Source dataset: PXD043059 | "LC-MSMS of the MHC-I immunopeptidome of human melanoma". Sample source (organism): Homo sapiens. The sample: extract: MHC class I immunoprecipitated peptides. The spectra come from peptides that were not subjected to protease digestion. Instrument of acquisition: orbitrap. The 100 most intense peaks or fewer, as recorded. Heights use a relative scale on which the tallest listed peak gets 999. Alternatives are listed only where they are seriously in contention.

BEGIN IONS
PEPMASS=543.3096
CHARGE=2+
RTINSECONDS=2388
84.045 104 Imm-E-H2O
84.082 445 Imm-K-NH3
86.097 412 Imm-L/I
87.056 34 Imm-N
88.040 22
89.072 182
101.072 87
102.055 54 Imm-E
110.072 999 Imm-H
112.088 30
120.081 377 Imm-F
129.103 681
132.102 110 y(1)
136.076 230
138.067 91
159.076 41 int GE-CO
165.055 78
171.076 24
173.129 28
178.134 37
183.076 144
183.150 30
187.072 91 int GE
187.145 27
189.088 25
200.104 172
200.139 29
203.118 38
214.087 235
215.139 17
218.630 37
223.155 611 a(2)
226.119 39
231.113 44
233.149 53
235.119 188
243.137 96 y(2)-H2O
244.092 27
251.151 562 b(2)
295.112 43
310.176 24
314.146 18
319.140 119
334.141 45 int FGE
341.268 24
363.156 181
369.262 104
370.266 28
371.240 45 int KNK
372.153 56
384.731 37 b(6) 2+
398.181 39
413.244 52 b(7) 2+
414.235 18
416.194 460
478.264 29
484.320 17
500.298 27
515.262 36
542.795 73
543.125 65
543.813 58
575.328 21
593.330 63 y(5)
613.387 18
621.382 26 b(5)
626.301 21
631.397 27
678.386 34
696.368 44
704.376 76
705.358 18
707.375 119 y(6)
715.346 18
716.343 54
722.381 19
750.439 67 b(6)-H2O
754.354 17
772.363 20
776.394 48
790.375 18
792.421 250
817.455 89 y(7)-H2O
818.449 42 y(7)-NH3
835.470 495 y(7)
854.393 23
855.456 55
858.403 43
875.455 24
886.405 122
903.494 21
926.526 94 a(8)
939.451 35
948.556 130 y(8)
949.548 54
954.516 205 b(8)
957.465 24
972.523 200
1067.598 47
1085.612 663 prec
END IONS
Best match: HLKNKFGEL - 99%
Molecular formula: C50H80N14O13
Intensity explained: 53%
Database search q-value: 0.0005
Protein match: Mediator of RNA polymerase II transcription subunit 12 (MED12, Q93074)
Species: Homo sapiens